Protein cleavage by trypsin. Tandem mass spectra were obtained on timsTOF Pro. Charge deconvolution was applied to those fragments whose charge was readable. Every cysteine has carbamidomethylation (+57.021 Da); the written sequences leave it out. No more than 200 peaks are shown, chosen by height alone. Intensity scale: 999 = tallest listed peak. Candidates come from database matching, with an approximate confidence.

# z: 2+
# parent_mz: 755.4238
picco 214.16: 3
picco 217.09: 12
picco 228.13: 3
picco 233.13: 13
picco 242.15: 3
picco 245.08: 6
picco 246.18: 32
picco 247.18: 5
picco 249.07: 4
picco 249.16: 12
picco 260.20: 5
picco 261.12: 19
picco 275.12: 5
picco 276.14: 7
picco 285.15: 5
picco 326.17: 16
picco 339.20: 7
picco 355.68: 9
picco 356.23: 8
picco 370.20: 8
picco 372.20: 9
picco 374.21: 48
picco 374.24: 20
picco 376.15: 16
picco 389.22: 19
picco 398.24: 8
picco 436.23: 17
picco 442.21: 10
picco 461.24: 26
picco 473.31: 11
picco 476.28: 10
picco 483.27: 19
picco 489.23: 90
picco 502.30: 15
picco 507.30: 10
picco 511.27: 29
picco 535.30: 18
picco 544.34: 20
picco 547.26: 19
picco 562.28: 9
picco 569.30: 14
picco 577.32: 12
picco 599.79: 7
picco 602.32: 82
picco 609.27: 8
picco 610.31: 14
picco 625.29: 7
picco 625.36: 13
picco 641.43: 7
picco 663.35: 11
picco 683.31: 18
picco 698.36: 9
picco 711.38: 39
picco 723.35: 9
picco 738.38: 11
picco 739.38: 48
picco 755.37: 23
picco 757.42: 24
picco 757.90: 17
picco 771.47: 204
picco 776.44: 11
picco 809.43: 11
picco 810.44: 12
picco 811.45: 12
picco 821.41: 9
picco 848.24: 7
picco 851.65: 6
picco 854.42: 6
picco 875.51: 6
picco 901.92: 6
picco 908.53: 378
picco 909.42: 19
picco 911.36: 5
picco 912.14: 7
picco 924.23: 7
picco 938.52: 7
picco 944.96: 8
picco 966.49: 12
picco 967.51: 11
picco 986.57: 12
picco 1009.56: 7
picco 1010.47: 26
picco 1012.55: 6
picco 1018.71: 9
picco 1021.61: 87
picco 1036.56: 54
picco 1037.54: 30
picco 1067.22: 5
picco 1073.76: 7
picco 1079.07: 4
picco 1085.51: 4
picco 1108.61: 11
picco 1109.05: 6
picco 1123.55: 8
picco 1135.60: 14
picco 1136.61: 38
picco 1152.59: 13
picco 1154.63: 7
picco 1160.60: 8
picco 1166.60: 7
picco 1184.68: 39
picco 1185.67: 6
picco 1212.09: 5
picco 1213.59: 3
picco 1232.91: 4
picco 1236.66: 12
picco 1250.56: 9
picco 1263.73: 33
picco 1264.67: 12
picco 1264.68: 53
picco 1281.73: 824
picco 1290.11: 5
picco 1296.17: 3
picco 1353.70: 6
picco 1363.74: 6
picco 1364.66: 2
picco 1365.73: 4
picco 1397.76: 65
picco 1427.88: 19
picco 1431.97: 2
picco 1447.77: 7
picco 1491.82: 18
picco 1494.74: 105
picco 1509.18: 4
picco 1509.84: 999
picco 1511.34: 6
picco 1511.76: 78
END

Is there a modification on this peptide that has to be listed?
None.

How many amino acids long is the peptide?
A total of 14 residues.

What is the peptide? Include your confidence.
LDPYLHGGIAVQVK (very high, 99%)

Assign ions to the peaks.
228.13 int(VQ), 233.13 int(PY-CO), 246.18 y2, 247.18 y2 M+1, 261.12 int(PY), 326.17 b3, 356.23 y3-H2O, 374.21 int(PYL), 374.24 y3, 376.15 int(DPY), 398.24 int(AVQV), 461.24 a4, 473.31 y4, 489.23 b4, 511.27 int(PYLH), 544.34 y5, 602.32 b5, 711.38 a6, 739.38 b6, 771.47 y8, 908.53 y9, 1021.61 y10, 1037.54 b10, 1108.61 a11, 1136.61 b11, 1184.68 y11, 1185.67 y11 M+1, 1264.67 b12, 1281.73 y12, 1363.74 b13, 1509.84 prec

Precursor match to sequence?
Compared with the calculated m/z (755.4248), the error amounts to -1.4 ppm.